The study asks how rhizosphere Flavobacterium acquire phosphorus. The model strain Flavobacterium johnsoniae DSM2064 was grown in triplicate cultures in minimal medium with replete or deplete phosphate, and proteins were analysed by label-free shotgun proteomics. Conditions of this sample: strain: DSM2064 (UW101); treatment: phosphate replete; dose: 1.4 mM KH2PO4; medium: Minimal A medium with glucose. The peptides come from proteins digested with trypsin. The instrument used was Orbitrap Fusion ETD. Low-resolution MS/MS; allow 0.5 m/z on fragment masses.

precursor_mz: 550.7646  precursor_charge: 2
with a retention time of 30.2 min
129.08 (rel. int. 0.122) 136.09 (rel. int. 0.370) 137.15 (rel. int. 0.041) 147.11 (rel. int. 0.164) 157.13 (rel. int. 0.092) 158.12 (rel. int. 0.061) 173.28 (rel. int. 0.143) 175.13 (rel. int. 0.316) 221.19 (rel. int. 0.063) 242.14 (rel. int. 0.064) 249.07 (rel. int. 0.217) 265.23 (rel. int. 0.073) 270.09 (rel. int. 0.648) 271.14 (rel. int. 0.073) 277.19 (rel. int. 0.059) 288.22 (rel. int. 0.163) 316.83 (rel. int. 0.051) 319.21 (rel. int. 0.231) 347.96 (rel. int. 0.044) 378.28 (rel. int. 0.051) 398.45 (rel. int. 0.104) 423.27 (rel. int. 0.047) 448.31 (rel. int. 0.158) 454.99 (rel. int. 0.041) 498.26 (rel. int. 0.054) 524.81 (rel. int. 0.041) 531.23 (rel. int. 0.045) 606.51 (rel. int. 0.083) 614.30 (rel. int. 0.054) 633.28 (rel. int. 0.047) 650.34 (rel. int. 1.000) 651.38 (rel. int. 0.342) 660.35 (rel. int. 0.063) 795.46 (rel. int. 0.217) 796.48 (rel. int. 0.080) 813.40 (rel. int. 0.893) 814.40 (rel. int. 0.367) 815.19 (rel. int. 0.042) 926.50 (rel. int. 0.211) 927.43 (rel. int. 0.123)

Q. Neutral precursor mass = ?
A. 1099.515 Da, where the mass equals 2 times (m/z − 1.00728).

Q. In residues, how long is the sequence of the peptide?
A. Its length is 10 residues.

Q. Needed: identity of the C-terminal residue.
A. That is arginine (R).

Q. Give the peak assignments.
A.
319.21  y3 +SGR
448.31  y4 +E
650.34  y6 +TT
813.40  y7 +Y
926.50  y8 +L
288.22  b3 +SSL
531.23  y5-18
633.28  y6-17
316.83  y6-18^2+
795.46  y7-18
398.45  y7-18^2+
498.26  y9-18^2+
270.09  b3-18
147.11  a2
423.27  a4
157.13  b2-18 or y1-18
175.13  y1 or b2
136.09  imm Y
651.38  y6 isotope
814.40  y7 isotope
927.43  y8 isotope

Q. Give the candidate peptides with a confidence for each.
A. SSLYTTESGR, 0.99

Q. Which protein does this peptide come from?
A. Lipoprotein (SAMN02927916_0589, A0ABY0L813, Flavobacterium anhuiense), residues 76 to 85; the same sequence is also encoded elsewhere (other genes: 1).